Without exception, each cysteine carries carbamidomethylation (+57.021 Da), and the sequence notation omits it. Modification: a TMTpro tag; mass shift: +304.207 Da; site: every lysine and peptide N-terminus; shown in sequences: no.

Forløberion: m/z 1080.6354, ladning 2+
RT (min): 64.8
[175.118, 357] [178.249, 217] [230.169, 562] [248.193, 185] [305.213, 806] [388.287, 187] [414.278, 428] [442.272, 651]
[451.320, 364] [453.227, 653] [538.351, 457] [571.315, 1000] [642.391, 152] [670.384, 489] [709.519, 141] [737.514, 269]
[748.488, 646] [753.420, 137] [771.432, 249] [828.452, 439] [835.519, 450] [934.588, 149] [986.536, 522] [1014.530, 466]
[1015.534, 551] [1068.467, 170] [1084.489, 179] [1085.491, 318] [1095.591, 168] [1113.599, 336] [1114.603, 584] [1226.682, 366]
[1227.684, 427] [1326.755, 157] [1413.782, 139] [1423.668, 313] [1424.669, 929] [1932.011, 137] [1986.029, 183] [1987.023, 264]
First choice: HEVTGWVLVSPLSK (very strong)
Modified residues: only the fixed ones
Calculated monoisotopic mass: 2159.2600 Da
Error: -1.7 ppm
Share of listed intensity explained: 61%
Cleavages seen: 12 of 13
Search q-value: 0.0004
Order not fixed by the main ion series: P11-L12
Peak identities:
tag ion	305.213
a1	414.278
b1	442.272
y1	451.320
y2	538.351
b2	571.315
a3	642.391
b3	670.384
y4	748.488
b4-H2O	753.420
b4	771.432
b5	828.452
y5	835.519
y6	934.588
a6	986.536
b6	1014.530
b6 M+1	1015.534
b7-H2O	1095.591
b7	1113.599
b8	1226.682
b8 M+1	1227.684

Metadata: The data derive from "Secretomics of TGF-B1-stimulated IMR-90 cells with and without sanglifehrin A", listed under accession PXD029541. Species sampled: Homo sapiens. Experimental condition: strain: IMR-90; material: lung fibroblast culture supernatant (secretome); method: TMT multiplexed, Orbitrap Fusion Lumos; extract: tryptic peptides. Peptides were produced with trypsin as the protease.